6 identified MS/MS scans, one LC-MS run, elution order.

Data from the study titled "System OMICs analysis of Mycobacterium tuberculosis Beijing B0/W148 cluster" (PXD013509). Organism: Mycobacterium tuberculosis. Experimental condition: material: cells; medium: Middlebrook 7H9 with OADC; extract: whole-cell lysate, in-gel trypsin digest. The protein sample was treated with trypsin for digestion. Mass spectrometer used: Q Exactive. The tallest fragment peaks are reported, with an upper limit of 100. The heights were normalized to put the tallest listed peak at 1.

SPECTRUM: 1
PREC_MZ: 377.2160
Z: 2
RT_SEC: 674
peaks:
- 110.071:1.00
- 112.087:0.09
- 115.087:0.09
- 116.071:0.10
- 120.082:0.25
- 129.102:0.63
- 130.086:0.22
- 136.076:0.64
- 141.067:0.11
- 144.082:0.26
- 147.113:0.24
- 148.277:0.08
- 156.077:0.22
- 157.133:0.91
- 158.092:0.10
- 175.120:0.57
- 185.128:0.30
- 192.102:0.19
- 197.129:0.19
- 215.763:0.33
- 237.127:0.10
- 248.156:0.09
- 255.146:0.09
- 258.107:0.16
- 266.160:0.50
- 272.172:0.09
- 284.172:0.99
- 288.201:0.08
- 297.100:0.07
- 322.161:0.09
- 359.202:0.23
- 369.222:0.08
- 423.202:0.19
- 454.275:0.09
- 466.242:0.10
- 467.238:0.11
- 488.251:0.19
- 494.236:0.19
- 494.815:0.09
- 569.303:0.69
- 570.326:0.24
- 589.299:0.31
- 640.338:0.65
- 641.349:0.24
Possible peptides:
#1 LADAVHK, probability 99%
Residues whose order the peaks leave open: A4-V5
Annotated peaks: {"110.07": "imm. H", "129.10": "y1-H2O", "130.09": "y1-NH3", "147.11": "y1", "157.13": "a2", "185.13": "b2", "258.11": "internal-ADA", "266.16": "y2-H2O", "284.17": "y2", "454.28": "y4", "569.30": "y5", "640.34": "y6"}

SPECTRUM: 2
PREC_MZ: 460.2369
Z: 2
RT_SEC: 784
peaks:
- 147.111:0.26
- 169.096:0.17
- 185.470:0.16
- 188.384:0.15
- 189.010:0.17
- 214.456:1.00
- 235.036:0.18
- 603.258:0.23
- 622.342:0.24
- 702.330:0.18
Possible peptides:
#1 ERDAMVAK, probability 90%
Residues whose order the peaks leave open: E1-M5
Annotated peaks: {"147.11": "y1", "603.26": "b5", "702.33": "b6"}

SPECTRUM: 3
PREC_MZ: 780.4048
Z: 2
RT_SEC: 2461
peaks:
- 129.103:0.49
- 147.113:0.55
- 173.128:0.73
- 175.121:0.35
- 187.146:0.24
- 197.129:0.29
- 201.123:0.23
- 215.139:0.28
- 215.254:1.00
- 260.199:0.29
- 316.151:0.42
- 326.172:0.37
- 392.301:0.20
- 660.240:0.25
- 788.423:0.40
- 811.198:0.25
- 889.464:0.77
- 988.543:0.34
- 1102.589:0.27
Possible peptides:
#1 SIDAANVTAADLATAR, probability 90%
Residues whose order the peaks leave open: S1-I2, A9-A15
Annotated peaks: {"173.13": "a2", "175.12": "y1", "201.12": "b2", "316.15": "b3", "788.42": "y8", "889.46": "y9", "988.54": "y10", "1102.59": "y11"}

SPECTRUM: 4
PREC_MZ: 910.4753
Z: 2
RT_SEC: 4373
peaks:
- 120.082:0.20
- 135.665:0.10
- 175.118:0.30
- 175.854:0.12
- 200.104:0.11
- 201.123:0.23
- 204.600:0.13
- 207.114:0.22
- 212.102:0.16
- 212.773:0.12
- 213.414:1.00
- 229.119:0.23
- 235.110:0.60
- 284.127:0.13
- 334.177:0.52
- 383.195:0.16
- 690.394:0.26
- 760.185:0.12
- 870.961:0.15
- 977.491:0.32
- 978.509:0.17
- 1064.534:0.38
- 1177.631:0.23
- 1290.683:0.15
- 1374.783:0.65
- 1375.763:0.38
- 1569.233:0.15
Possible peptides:
#1 DIATELLSGTEPATVFR, probability 90%
Residues whose order the peaks leave open: D1-I2, A3-E5, G9-E11, P12-F16
Annotated peaks: {"120.08": "imm. F", "175.12": "y1", "201.12": "a2", "229.12": "b2", "383.20": "b4-H2O", "690.39": "y6", "977.49": "y9", "1064.53": "y10", "1177.63": "y11", "1290.68": "y12"}

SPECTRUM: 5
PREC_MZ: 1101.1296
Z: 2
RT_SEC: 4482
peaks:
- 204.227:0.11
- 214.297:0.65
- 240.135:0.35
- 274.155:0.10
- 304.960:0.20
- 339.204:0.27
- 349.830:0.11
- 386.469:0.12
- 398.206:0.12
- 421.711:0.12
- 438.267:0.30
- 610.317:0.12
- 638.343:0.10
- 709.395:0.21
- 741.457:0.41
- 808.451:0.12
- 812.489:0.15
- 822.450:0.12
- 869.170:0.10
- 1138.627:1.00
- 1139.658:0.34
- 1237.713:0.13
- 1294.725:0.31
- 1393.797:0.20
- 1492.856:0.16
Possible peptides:
#1 ALGEPAAVVVGVPGTAAPLVDGLK, probability 90%
Residues whose order the peaks leave open: A1-A7, P13-A16, P18-K24
Annotated peaks: {"240.14": "internal-PAA", "438.27": "internal-PAAVV", "610.32": "b7", "709.40": "b8", "741.46": "y7", "808.45": "b9", "812.49": "y8", "1138.63": "y12", "1237.71": "y13", "1294.73": "y14", "1393.80": "y15", "1492.86": "y16"}

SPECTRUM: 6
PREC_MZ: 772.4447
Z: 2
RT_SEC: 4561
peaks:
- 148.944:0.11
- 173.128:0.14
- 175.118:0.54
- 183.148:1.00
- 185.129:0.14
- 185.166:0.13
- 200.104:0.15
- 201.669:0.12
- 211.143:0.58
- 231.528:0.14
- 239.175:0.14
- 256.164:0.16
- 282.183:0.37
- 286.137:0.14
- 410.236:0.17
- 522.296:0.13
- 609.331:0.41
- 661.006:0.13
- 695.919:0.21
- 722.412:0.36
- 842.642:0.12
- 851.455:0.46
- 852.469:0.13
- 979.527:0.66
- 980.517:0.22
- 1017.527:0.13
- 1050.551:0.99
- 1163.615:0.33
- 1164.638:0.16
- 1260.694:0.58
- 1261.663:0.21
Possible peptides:
#1 LGLPLAQELSAYLR, probability 99%
Residues whose order the peaks leave open: L1-L3, A11-L13
Annotated peaks: {"175.12": "y1", "183.15": "internal-LP-CO", "185.13": "internal-LA", "211.14": "internal-LP", "410.24": "internal-PLAQ", "522.30": "y4", "609.33": "y5", "722.41": "y6", "851.46": "y7", "979.53": "y8", "1050.55": "y9", "1163.62": "y10", "1260.69": "y11"}